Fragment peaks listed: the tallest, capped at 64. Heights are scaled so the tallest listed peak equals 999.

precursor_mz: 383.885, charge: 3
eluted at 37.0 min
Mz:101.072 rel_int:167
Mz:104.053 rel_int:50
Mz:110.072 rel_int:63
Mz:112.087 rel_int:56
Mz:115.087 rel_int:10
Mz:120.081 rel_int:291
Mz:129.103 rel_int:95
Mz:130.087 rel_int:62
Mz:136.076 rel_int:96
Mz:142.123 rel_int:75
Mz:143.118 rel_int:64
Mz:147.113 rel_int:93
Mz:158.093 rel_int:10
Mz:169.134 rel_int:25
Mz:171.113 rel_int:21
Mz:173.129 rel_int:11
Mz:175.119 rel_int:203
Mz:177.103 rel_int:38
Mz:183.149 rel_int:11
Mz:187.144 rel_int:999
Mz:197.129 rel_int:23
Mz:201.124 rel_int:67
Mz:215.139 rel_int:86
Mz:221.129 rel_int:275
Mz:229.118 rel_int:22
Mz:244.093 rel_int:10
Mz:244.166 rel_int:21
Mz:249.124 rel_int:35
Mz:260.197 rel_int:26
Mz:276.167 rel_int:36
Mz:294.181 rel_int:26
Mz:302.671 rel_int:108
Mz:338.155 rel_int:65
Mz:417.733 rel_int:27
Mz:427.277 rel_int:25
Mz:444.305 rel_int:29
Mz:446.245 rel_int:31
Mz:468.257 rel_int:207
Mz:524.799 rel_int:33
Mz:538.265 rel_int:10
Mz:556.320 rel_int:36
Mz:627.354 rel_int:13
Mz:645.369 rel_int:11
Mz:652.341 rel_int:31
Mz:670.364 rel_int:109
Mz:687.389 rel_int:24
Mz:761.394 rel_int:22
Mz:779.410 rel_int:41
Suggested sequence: TITFNELRR
Confidence in the match: 99%
PTMs: none; Cleavages seen: 6 of 8; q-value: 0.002; Neutral mass: 1148.633 Da
Peak identities: 112.087 imm(R-NH3), 120.081 imm(F), 158.093 y1-NH3+, 175.119 y1+, 187.144 a2+, 197.129 b2-H2O+, 215.139 b2+, 221.129 int. TF-CO, 244.093 int. NE, 249.124 int. TF, 417.733 y6++, 427.277 y3-NH3+, 444.305 y3+, 468.257 y7++, 524.799 y8++, 556.320 y4-NH3+, 670.364 y5-NH3+, 687.389 y5+

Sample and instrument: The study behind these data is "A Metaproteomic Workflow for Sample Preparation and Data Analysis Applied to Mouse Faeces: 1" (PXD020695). Methodological study of metaproteomics on mouse faeces, assessing sample preparation (with or without low speed centrifugation to remove debris) and data analysis strategies such as metagenome-derived versus single-organism databases and one- versus two-step searches. Metaproteome results are compared with metagenome taxonomy and function. Sample conditions: organism: mouse gut metagenome; material: faeces. Peptides were produced with trypsin as the protease. How were the spectra acquired? On Q Exactive HF, using HCD.